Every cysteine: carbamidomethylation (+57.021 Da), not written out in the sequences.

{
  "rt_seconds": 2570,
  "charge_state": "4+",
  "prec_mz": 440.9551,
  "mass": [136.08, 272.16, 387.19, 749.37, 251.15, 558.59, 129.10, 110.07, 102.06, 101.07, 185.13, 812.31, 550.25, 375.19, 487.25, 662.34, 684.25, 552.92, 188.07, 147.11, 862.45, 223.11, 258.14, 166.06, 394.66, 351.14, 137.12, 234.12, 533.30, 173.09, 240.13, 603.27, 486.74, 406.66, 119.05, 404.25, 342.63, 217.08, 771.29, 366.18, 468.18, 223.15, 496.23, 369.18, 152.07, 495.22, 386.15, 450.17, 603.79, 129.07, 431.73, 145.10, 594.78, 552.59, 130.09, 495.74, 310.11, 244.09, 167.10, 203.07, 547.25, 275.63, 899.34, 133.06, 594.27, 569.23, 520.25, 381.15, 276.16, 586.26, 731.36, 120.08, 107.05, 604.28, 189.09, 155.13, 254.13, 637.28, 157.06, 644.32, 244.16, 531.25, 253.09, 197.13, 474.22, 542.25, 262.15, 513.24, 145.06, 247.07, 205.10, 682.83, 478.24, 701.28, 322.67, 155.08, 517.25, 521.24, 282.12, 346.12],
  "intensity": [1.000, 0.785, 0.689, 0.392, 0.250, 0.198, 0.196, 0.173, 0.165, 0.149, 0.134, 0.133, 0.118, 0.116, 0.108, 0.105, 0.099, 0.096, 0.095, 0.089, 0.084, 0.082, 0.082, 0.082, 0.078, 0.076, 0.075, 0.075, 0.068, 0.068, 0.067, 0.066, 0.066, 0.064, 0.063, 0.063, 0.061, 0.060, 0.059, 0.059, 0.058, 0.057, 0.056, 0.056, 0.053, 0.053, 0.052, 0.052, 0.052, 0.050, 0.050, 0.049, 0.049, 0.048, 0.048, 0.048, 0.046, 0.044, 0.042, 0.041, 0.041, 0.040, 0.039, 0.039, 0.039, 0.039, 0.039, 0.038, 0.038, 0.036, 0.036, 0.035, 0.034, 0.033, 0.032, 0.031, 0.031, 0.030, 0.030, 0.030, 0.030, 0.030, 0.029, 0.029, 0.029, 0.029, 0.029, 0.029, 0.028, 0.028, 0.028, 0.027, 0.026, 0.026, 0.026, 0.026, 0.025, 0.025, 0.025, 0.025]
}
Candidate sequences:
1. SN(+0.98)GHASTDQLSEEKEK (0.99)
Calculated mass: 1759.7861 Da
Precursor error: +3.0 ppm
Intensity explained: 40%
Protein match: Ras-related protein Rab-27A (RAB27A, P51159)
Protein positions: 201-216
Taxon: Homo sapiens
Observed mass: 1759.791 Da
Fragment matches: 387.19 [internal EEK], 749.37 [y6], 558.59 [y15^3+], 129.10 [y1-H2O], 110.07 [imm H], 102.06 [imm E], 101.07 [imm Q], 375.19 [y6^2+], 487.25 [y8-NH3^2+], 662.34 [y5], 147.11 [y1], 862.45 [y7], 258.14 [y2-H2O], 533.30 [y4], 404.25 [y3], 771.29 [b8], 366.18 [y6-H2O^2+], 468.18 [b5], 369.18 [y9^3+], 386.15 [b8^2+], 450.17 [b9^2+], 603.79 [y10^2+], 431.73 [y7^2+], 130.09 [y1-NH3], 310.11 [internal N(+0.98)GH], 203.07 [b2], 899.34 [b9], 520.25 [y14^3+], 276.16 [y2], 731.36 [y6-H2O], 644.32 [y5-H2O], 474.22 [internal SEEK], 682.83 [y12^2+], 322.67 [y5-H2O^2+], 346.12 [internal SEE]

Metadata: The material is from Homo sapiens. Sample details: material: prostate tissue (FFPE radical prostatectomy); extract: whole cell protein extract, SAX fractionated; method: Super-SILAC spike-in reference, Q Exactive. Peptides were generated by digestion with trypsin. The peptide ions were fragmented by HCD.